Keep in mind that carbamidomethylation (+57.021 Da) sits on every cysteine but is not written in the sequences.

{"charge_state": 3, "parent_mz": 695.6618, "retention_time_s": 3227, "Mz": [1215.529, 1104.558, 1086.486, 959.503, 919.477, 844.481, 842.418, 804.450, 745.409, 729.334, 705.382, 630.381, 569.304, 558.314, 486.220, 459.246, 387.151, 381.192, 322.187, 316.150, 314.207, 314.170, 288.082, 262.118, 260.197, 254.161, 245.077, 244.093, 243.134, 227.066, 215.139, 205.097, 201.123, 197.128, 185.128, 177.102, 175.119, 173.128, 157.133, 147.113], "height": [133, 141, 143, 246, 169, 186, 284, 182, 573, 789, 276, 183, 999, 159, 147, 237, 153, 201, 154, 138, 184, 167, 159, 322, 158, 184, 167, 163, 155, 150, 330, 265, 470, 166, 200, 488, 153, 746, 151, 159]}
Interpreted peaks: y3 316.15, y5 569.30, y6 729.33, y7 842.42, y9 1086.49, y10 1215.53, b2 243.13, b3 314.17, a2 215.14
Top hit: EIAYFFVEDEICPRPAE, high
Elemental formula: C95H137N21O30S | Monoisotopic mass: 2083.9561 Da | Error: +3.6 ppm | Bond coverage: 8 of 16 | Order not fixed by the main ion series: E1-I2, Y4-V7, D9-E10, P13-R14, P15-E17

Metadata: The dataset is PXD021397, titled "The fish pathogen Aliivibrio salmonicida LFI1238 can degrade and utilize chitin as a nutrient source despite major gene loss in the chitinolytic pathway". Sampled organism(s): Aliivibrio salmonicida LFI1238. The sample: strain: LFI1238; medium: minimal medium with 1% beta-chitin as sole carbon source; time: mid-exponential phase. Digestion enzyme: trypsin. The mass spectrometer used was Q Exactive, with HCD as the fragmentation method.